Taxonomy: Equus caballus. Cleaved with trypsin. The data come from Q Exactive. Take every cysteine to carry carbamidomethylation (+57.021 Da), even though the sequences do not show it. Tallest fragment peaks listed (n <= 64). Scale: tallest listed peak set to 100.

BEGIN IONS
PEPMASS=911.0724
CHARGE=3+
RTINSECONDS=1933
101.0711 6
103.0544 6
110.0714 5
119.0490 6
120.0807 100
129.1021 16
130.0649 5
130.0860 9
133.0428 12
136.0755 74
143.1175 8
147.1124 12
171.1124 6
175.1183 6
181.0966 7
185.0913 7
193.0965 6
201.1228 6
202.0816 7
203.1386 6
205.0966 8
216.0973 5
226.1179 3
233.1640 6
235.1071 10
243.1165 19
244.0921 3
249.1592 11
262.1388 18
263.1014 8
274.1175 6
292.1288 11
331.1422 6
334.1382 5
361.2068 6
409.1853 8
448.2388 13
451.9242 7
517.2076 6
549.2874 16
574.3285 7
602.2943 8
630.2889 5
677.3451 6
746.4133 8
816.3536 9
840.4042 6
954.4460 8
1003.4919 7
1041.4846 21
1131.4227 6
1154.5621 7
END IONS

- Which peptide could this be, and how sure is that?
  FGSYCPTTCGIADFLSNYQTSVDK
Posterior probability: 99%

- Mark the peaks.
  147.11 is y1; 262.14 is y2; 361.21 is y3; 448.24 is y4; 549.29 is y5; 677.35 is y6; 840.40 is y7; 954.45 is y8; 1041.48 is y9; 1154.56 is y10; 205.10 is b2; 292.13 is b3; 1131.42 is b10; 129.10 is y1-H2O; 130.09 is y1-NH3; 274.12 is b3-H2O; 143.12 is int. GI-CO; 171.11 is int. GI; 201.12 is int. LS; 202.08 is int. SN; 235.11 is int. DF-CO; 263.10 is int. DF; 331.14 is int. CGI; 334.14 is int. ADF; 517.21 is int. PTTCG; 630.29 is int. PTTCGI; 101.07 is imm(Q); 120.08 is imm(F); 133.04 is imm(C(cam)); 136.08 is imm(Y)

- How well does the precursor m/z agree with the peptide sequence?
  The error is +0.4 ppm relative to the theoretical m/z of 911.0720.

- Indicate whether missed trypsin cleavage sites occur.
  None were missed.